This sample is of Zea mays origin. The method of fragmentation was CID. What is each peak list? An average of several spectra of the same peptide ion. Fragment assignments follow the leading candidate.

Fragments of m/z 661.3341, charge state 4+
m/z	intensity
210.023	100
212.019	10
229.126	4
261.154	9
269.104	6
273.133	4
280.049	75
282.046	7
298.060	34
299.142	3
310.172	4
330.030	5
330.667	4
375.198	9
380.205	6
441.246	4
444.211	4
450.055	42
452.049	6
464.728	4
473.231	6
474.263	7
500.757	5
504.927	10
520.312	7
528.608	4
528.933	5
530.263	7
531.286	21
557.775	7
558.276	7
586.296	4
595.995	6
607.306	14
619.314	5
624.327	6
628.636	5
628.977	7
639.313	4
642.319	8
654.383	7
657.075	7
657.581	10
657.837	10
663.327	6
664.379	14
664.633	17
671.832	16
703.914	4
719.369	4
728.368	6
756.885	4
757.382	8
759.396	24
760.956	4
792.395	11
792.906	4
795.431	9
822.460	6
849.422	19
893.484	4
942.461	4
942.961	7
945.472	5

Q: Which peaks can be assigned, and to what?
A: y5-NH3 2+ (229.126); y3 (261.154); b2 (269.104); y7 2+ (330.667); y4 (375.198); y8 2+ (380.205); b8 2+ (444.211); y9-NH3 2+ (464.728); y9 2+ (473.231); y5 (474.263); b9 2+ (500.757); b14 3+ (504.927); b15 3+ (528.608); y10 2+ (530.263); y6 (531.286); b10 2+ (557.775); b10 2+ M+1 (558.276); b11 2+ (607.306); b17 3+ (628.636); b17 3+ M+1 (628.977); y7-H2O (642.319); prec-NH3 4+ (657.075); b12-NH3 2+ (663.327); b12 2+ (671.832); b13-H2O 2+ (719.369); b13 2+ (728.368); b14 2+ (756.885); y8 (759.396); b15 2+ (792.395); b15 2+ M+1 (792.906); b16 2+ (849.422); b17 2+ (942.461); b17 2+ M+1 (942.961); y9 (945.472)

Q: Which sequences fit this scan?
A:
- MHKTNFAGINVELGANWVEGVNGGK, probability 0.99